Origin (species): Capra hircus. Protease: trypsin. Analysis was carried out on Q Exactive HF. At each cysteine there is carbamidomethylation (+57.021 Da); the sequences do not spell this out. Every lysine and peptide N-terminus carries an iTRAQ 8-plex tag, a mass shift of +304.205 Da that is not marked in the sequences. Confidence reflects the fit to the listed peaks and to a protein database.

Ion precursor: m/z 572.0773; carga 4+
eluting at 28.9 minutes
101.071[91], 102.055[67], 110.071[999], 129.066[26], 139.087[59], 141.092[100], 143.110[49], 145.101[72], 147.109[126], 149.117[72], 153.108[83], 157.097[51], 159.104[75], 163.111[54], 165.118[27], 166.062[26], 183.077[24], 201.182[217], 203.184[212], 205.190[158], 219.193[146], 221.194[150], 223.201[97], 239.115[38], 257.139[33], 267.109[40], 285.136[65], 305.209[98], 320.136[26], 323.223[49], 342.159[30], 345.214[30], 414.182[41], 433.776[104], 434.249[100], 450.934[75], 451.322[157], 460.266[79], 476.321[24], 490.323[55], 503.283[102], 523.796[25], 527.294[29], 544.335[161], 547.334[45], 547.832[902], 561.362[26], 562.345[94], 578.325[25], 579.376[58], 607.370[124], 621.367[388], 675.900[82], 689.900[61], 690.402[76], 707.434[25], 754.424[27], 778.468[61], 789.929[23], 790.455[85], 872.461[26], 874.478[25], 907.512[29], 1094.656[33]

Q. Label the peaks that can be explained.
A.
y1 451.322
y2 579.376
y3 707.434
y4 778.468
y5 907.512
b1 434.249
b2^2+ 433.776
b3^2+ 490.323
b4 1094.656
b4^2+ 547.832
b5^2+ 621.367
b6^2+ 689.900
b6^3+ 460.266
b7^2+ 754.424
b7^3+ 503.283
b8^2+ 789.929
y2-18 561.362
y2-17 562.345
y3-17 690.402
internal-HE-28 239.115
internal-FH-28 257.139
internal-HE 267.109
internal-FH 285.136
immonium Q 101.071
immonium E 102.055
immonium H 110.071
tag ion 305.209

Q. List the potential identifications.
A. EKLDFHEAQQK (99%)

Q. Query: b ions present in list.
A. b1, b2, b3, b4, b5, b6, b7 and b8.

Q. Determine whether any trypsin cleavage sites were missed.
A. 1 missed: after K2.

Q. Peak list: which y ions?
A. y1, y2, y3, y4 and y5.

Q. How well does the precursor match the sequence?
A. m/z calculated: 572.0809. Resulting error: -6.2 ppm.